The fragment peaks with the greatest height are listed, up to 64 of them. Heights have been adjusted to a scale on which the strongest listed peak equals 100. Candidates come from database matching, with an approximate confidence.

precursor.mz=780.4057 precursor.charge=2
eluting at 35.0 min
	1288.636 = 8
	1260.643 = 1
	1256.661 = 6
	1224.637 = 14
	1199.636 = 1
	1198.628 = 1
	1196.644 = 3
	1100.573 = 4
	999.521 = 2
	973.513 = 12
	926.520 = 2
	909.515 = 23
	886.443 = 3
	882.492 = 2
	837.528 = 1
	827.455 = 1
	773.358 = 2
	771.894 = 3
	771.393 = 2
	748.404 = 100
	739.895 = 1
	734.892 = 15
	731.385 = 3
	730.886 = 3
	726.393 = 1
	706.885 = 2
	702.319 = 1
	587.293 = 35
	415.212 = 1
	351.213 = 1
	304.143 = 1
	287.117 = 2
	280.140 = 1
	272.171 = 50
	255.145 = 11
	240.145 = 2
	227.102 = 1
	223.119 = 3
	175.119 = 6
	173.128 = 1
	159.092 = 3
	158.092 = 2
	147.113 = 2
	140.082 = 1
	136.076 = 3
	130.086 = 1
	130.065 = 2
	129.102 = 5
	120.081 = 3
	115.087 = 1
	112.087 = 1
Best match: M[+15.9949]RGVTLIADWEPR
Confidence: almost certain
Elemental formula: C68H110N20O20S
Intensity explained: 83%
Order not fixed by the main ion series: W10-E11
Fragment matches: 112.087 -> imm(R-NH3); 158.092 -> y1-NH3; 159.092 -> imm(W); 175.119 -> y1; 227.102 -> int EP; 240.145 -> b2-CH4SO; 255.145 -> y2-NH3; 272.171 -> y2; 287.117 -> b2-NH3; 304.143 -> b2; 587.293 -> y4; 702.319 -> y5; 706.885 -> y12 2+; 748.404 -> precursor-CH4SO 2+; 771.393 -> precursor-H2O 2+; 771.894 -> precursor-NH3 2+; 773.358 -> y6; 886.443 -> y7; 909.515 -> b9-CH4SO; 973.513 -> b9; 999.521 -> y8; 1100.573 -> y9; 1199.636 -> y10; 1224.637 -> b11-CH4SO; 1256.661 -> y11; 1260.643 -> a11; 1288.636 -> b11

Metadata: Conditions of this sample: organism: SEM1b microbial consortium (Ruminiclostridium thermocellum, Coprothermobacter proteolyticus, Methanothermobacter thermautotrophicus and others); material: cells from culture; medium: spruce cellulose medium; time: 23 h. The protease used was trypsin. Spectra from Q Exactive, fragmentation method HCD.